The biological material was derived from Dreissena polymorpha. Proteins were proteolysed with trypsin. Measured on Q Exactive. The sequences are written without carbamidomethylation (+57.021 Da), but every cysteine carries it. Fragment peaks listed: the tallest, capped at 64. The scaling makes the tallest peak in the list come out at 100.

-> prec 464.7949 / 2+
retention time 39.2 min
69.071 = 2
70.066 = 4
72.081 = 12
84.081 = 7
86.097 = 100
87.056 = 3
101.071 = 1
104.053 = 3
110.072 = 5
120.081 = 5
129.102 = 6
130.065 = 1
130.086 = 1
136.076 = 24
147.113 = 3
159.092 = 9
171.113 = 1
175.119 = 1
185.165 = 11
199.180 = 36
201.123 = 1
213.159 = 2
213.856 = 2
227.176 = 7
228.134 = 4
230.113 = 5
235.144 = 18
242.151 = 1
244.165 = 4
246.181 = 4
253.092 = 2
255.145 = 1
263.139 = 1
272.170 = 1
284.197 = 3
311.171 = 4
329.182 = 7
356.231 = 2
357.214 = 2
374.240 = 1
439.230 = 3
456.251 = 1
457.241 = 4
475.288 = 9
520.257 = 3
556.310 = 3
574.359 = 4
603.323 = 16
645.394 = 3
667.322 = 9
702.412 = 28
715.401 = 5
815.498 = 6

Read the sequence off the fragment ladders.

For the precursor at m/z 464.7949 in charge state 2+, the neutral mass is 927.575 Da.

The y-ion series, read from the C-terminus, with a start of 19.018 (water plus a proton):
y1 147.113: +128.095 = K
y2 246.181: +99.068 = V
y3 374.240: +128.059 = Q
y4 475.288: +101.048 = T
y5 574.359: +99.071 = V
y6 645.394: +71.035 = A
y7 702.412: +57.018 = G
y8 815.498: +113.086 = L/I
From the last y ion up to MH+: 113.08 = L/I

The b ladder begins at 1.007 (a proton) and is read from the N-terminus:
b2 227.176: +226.169 = tentatively L/I + L/I
b3 284.197: +57.021 = G

The spectrum is assigned to ILGAVTQVK, calculated mass 927.575 Da. Telling L from I takes more than these masses.

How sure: high, 99%
Annotated peaks: 147.113 (y1), 246.181 (y2), 374.240 (y3), 475.288 (y4), 574.359 (y5), 645.394 (y6), 702.412 (y7), 815.498 (y8), 227.176 (b2), 284.197 (b3), 129.102 (y1-H2O), 130.086 (y1-NH3), 356.231 (y3-H2O), 357.214 (y3-NH3), 199.180 (a2), 171.113 (internal-LG), 201.123 (internal-VT), 228.134 (internal-QV), 230.113 (internal-TQ), 242.151 (internal-LGA), 311.171 (internal-VTQ-H2O), 329.182 (internal-VTQ), 72.081 (imm. V), 84.081 (imm. K-NH3), 86.097 (imm. L/I), 101.071 (imm. Q)